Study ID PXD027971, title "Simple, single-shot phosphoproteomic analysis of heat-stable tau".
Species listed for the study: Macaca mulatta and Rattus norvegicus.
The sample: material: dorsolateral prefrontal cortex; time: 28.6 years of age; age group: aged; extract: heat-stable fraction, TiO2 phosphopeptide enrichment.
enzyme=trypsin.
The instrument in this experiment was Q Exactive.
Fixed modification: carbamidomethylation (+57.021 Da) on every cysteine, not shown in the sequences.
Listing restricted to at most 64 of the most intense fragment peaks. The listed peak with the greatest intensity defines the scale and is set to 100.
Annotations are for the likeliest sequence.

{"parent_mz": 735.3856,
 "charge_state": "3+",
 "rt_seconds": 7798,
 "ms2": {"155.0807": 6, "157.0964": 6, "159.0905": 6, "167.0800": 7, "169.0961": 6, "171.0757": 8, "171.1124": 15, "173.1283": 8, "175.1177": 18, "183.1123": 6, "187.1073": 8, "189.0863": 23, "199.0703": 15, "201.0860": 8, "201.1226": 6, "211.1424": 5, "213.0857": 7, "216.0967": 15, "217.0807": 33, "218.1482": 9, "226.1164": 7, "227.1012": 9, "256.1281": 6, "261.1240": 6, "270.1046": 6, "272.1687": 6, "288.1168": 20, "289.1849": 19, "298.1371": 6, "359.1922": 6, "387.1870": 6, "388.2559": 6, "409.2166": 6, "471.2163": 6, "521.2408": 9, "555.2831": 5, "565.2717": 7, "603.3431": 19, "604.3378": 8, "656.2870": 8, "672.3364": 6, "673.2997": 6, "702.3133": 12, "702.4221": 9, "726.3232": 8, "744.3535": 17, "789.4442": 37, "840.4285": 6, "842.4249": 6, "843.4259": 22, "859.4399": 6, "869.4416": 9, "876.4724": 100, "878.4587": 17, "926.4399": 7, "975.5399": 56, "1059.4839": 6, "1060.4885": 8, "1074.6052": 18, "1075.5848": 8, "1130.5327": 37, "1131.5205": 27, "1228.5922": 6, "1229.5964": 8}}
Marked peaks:
| m/z | ion |
|---|---|
| 218.1482 | y2 |
| 289.1849 | y3 |
| 388.2559 | y4 |
| 603.3431 | y6 |
| 702.4221 | y7 |
| 789.4442 | y8 |
| 876.4724 | y9 |
| 975.5399 | y10 |
| 1074.6052 | y11 |
| 859.4399 | y18++ |
| 359.1922 | b3 |
| 744.3535 | b7 |
| 843.4259 | b8 |
| 1059.4839 | b10 |
| 1130.5327 | b11 |
| 1229.5964 | b12 |
| 201.1226 | y2-NH3 |
| 656.2870 | b6-NH3 |
| 521.2408 | b10-H2O++ |
| 169.0961 | internal VS-H2O |
| 171.1124 | internal AV |
| 187.1073 | internal VS |
| 189.0863 | internal SE-CO |
| 199.0703 | internal SE-H2O |
| 201.0860 | internal EA |
| 216.0967 | internal NT |
| 217.0807 | internal SE |
| 288.1168 | internal SEA |
| 387.1870 | internal AVSE |
| 1060.4885 | b10 isotope |
Match: TKEQAN[Deamidated]AVSEAVVSSVNTVAAK (low); or TKEQ[Deamidated]ANAVSEAVVSSVNTVAAK (low)
The peaks do not settle the modification site.